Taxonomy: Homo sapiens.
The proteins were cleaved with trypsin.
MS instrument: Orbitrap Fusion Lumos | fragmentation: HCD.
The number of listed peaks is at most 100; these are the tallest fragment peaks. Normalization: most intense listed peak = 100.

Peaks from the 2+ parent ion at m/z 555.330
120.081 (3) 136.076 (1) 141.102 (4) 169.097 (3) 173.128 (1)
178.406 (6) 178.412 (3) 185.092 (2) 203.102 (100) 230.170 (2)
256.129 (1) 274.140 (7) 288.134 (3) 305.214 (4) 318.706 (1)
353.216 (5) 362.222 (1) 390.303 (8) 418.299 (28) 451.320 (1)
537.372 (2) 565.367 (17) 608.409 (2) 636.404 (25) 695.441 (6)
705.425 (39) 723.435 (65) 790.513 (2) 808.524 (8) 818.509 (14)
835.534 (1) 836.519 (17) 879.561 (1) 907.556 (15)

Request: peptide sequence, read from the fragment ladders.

Precursor record: m/z 555.330 | charge 2+ | neutral mass 1108.645 Da.

Here is the b series, read from the N-terminus and starting from a proton (1.007):
b1 418.299: +417.292 = L/I with the terminal +304.21
b2 565.367: +147.068 = F
b3 636.404: +71.037 = A
b4 723.435: +87.031 = S
b5 836.519: +113.084 = L/I
b6 907.556: +71.037 = A
Difference between MH+ less water and the last b ion: 184.09 = a gap that fits P + S (order open)

These steps get as far as [+304.2071]-LFASLA{184.09}, leaving the gaps open. L = Leu or Ile.

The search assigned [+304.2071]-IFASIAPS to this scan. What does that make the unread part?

PS weighs 184.085, for the gap of 184.09.
Peptide mass: 1108.645 Da (calculated).

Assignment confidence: 99%
Ions assigned: {"203.102": "y2", "274.140": "y3", "418.299": "b1", "565.367": "b2", "636.404": "b3", "723.435": "b4", "836.519": "b5", "907.556": "b6", "185.092": "y2-18", "256.129": "y3-18", "705.425": "b4-18", "818.509": "b5-18", "390.303": "a1", "537.372": "a2", "608.409": "a3", "695.441": "a4", "808.524": "a5", "879.561": "a6", "141.102": "AP-28 internal", "169.097": "AP internal", "120.081": "F immonium", "305.214": "cleaved tag"}